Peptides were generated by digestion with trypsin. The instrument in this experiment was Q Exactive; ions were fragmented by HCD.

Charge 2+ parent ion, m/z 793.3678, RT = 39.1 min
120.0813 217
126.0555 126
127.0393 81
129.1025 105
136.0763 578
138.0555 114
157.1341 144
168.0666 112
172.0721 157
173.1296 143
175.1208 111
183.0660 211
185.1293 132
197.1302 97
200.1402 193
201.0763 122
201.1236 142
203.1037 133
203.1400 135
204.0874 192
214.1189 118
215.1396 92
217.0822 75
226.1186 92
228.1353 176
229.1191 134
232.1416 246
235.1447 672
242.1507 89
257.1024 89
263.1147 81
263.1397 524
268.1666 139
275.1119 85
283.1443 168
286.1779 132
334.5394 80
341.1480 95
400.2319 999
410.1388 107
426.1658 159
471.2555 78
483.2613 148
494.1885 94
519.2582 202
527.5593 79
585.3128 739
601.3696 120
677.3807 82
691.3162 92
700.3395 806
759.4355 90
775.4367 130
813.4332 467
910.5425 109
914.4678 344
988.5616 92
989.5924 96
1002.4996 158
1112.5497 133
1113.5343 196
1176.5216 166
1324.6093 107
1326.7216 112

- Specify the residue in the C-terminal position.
  R, that is, arginine.

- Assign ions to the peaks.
  120.0813 [imm F] | 136.0763 [imm Y] | 175.1208 [y1] | 197.1302 [int. TI-H2O] | 201.1236 [int. ID-CO] | 215.1396 [int. TI] | 226.1186 [int. QP] | 229.1191 [int. ID] | 232.1416 [y2] | 235.1447 [a2] | 263.1397 [b2] | 400.2319 [y4] | 410.1388 [int. FDM[+15.9949]] | 426.1658 [int. YFD] | 585.3128 [y6] | 700.3395 [y7] | 813.4332 [y8] | 914.4678 [y9]

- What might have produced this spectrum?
  * VYFDM[+15.9949]TIDGQPAGR [0.99]

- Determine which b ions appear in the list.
  b2.

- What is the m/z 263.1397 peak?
  Assignment for m/z 263.1397: b2, i.e. the first 2 residues (VY), charge 1+.